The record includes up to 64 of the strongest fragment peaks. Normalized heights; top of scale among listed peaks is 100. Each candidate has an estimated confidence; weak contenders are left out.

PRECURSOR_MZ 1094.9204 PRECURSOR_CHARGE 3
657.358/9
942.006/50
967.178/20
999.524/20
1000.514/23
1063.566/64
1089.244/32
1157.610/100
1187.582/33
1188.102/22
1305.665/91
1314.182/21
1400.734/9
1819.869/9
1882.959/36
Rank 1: VAVDSGKLDDAAAELKSVLDKPADVTLGEISR
Conf.: 0.60
Precursor neutral mass: 3281.739 Da
Peak labels: 1157.61 is y11; 1400.73 is y13; 657.36 is b7; 942.01 is b19^2; 999.52 is b20^2; 1063.57 is b21^2; 1089.24 is precursor-17^3

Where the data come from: The specimen is from Pseudomonas putida KT2440. Sample details: strain: PaW85 (KT2440 isogenic); material: whole cells; genotype: truA deletion; medium: M9 glucose + casamino acids; time: mid-log phase. Cleavage enzyme: trypsin. Instrument | LTQ Orbitrap XL.